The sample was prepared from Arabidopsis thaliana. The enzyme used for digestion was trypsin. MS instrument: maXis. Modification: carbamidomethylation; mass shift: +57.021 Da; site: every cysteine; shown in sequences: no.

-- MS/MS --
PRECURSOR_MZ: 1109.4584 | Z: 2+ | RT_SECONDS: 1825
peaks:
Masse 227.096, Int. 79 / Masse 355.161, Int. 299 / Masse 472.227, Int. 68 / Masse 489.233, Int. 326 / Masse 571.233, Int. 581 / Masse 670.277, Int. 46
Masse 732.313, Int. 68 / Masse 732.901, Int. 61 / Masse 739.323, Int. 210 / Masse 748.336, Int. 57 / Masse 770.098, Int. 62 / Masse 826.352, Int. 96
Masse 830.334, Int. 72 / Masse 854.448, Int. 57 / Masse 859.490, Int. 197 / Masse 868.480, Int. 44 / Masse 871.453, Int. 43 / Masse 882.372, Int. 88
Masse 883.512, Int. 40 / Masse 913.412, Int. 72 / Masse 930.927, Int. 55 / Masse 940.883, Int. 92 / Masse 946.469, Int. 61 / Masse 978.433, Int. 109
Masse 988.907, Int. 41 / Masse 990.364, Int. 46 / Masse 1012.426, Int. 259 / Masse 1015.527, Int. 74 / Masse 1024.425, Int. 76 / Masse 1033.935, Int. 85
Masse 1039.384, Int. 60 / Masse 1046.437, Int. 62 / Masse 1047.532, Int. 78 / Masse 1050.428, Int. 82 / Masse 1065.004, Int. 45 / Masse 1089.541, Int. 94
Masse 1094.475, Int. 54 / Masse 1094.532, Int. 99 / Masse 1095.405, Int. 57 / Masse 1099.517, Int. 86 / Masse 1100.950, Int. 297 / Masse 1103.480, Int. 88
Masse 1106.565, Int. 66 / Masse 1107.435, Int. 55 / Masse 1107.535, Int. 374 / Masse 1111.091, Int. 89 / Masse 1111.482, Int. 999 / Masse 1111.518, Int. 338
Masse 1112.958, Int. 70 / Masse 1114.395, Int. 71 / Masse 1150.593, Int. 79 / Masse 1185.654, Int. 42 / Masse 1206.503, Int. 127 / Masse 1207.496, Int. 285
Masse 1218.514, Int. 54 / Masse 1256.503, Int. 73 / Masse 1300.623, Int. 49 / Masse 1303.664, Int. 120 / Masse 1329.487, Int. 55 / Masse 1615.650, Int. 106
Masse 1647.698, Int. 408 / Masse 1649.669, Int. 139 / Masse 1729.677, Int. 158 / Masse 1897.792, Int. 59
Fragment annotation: y6 = 489.23, y8 = 732.31, y12 = 1206.50, y17 = 1647.70, b5 = 571.23, b7 = 739.32, b8 = 826.35, b10 = 1012.43, b12 = 1256.50, b15 = 1615.65, b16 = 1729.68, b18 = 1897.79, precursor-NH3++ = 1100.95, int. PEQ = 355.16
Proposed sequence: SEPEQPASGEPM(ox)ETENPAGGST 90%
Molecular formula: C88H136N24O41S | Intensity explained: 37% | Backbone bonds with an ion: 9 of 21 | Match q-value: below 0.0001 | Measured neutral mass: 2216.902 Da | Order taken from the database: S1-Q5, P6-A7, G9-E10, P11-M12, E13-T14, P17-A18, G19-T22